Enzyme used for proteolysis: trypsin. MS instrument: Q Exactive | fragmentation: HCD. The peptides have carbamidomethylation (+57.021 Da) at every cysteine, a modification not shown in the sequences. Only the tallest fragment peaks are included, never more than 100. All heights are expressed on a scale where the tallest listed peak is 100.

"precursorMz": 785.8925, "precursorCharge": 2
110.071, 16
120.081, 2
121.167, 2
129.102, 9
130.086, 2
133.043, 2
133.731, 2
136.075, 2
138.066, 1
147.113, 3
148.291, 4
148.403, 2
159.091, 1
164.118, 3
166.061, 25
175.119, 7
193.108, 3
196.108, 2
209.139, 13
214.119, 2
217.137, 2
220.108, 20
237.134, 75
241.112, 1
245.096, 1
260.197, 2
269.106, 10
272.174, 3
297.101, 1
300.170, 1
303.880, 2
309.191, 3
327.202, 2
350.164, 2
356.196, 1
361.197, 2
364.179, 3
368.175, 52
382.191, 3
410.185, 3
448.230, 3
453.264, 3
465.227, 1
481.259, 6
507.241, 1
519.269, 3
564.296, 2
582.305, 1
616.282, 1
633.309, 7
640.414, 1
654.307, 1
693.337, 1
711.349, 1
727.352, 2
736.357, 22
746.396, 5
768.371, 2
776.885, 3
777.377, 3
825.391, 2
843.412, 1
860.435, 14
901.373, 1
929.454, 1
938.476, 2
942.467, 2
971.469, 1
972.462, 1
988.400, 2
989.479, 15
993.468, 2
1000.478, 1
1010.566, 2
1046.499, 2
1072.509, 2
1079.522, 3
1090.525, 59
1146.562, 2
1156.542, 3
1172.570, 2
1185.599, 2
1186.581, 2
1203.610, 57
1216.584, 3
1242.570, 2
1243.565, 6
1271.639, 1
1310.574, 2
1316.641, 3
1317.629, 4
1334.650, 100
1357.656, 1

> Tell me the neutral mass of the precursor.
1569.770 Da, where the mass equals 2 times (m/z − 1.00728).

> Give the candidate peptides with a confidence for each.
VHMITENINASWR (0.99)

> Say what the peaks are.
110.071	immonium H
159.091	immonium W
175.119	y1
209.139	a2
237.134	b2
241.112	int HM-28
269.106	int HM
350.164	b3-18
361.197	y2
368.175	b3
382.191	int HMI
448.230	y3
453.264	a4
481.259	b4
519.269	y4
564.296	b5-18
582.305	b5
616.282	y5-17
633.309	y5
693.337	b6-18
711.349	b6
727.352	y12-18^2
736.357	y12^2
746.396	y6
776.885	precursor-18^2
777.377	precursor-17^2
825.391	b7
843.412	y7-17
860.435	y7
938.476	b8
971.469	y8-18
989.479	y8
1072.509	y9-18
1090.525	y9
1185.599	y10-18
1186.581	y10-17
1203.610	y10
1316.641	y11-18
1317.629	y11-17
1334.650	y11

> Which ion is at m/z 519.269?
The signal at m/z 519.269 is annotated y4: the last 4 residues (ASWR), charge 1+.

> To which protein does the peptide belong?
Dystrophin (DMD, P11532), residues 2659 to 2671.